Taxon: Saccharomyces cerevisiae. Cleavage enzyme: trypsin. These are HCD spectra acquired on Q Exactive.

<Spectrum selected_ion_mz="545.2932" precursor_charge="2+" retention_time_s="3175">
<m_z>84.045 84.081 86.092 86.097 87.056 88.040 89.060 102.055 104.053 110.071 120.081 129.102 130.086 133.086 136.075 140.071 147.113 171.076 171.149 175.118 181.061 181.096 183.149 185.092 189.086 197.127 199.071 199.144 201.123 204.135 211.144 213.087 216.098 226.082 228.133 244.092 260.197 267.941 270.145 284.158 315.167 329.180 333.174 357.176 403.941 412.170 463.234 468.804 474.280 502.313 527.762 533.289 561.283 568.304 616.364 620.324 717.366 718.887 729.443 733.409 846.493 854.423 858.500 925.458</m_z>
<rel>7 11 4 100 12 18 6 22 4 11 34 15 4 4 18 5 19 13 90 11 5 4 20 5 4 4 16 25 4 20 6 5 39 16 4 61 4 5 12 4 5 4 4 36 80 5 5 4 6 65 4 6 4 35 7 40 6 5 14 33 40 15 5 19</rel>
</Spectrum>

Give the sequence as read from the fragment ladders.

Neutral mass 1088.572 Da (precursor m/z 545.2932, 2+).

We read the y series from the C-terminus, starting from water plus a proton (19.018):
y1 147.113: +128.095 = K
y2 204.135: +57.022 = G
y3 333.174: +129.039 = E
y5 533.289: +200.115 = a gap that fits L/I + S, or T + V (order open)
y6 620.324: +87.035 = S
y7 733.409: +113.085 = L/I
y8 846.493: +113.084 = L/I
MH+ - last y ion: 243.09 = a gap that fits D + Q, or E + N, or G + W (order open)

The b series goes from the N-terminus, and its starting value is a proton (1.007):
b2 244.092: +243.085 = a gap that fits D + Q, or E + N, or G + W (order open)
b3 357.176: +113.084 = L/I

Result: (243.085 Da)LLS(200.115 Da)EGK, incomplete where a mass is shown. I and L are not distinguished.

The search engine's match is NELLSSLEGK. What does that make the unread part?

NE weighs 243.086, for the gap of 243.085.
SL weighs 200.116, for the gap of 200.115.
Whole peptide: calculated 1088.571 Da, measured 1088.572.

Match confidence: 0.99
Interpreted peaks: {"y1": 147.113, "y2": 204.135, "y3": 333.174, "y5": 533.289, "y6": 620.324, "y7": 733.409, "y8": 846.493, "b2": 244.092, "b3": 357.176, "y1-18": 129.102, "y1-17": 130.086, "y3-18": 315.167, "b2-18": 226.082, "b9-18": 925.458, "a1": 87.056, "a2": 216.098, "a3": 329.180, "int. LS": 201.123, "immonium E-18": 84.045, "immonium K-17": 84.081, "immonium L/I": 86.097, "immonium E": 102.055}